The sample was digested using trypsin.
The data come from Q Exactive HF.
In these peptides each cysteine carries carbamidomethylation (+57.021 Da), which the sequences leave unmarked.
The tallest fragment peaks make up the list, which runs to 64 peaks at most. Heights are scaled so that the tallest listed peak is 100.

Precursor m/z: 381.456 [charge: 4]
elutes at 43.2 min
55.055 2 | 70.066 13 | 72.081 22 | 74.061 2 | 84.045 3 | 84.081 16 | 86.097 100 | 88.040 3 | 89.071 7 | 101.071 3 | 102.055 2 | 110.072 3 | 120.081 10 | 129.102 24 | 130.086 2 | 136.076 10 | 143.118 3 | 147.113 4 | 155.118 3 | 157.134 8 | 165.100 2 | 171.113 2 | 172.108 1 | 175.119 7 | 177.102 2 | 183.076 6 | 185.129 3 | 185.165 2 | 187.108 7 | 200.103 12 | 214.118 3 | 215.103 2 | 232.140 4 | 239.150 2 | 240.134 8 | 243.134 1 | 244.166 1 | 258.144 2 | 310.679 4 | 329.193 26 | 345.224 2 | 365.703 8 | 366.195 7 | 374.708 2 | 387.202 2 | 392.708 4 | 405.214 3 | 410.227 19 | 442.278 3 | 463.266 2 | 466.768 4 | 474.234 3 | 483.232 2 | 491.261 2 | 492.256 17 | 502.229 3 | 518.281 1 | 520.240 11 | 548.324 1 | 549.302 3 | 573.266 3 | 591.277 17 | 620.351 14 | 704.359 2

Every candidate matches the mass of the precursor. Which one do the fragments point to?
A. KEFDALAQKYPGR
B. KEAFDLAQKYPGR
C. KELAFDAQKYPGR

A
b and y ions matched in the spectrum: 15 for A, 13 for B and 11 for C.

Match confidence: 99%
Fragment ions: immonium L/I (86.097) | y3 (329.193) | y7++ (410.227) | y4 (492.256) | b5 (591.277) | immonium K-NH3 (84.081) | y5 (620.351) | immonium P (70.066) | internal-AQ (200.103) | b4 (520.240) | immonium Y (136.076) | immonium F (120.081) | internal-AL-CO (157.134) | b2-H2O (240.134) | y6-NH3++ (366.195) | y1 (175.119) | y2 (232.140) | y8++ (466.768) | y5++ (310.679) | b3 (405.214) | internal-AL (185.129) | immonium E-H2O (84.045) | immonium Q (101.071) | immonium D (88.040) | b5-H2O (573.266) | b4-H2O (502.229) | internal-AQKY (491.261) | b2 (258.144) | b3-H2O (387.202) | y3++ (165.100) | y6++ (374.708) | b6 (704.359) | immonium E (102.055) | internal-AQ-CO (172.108)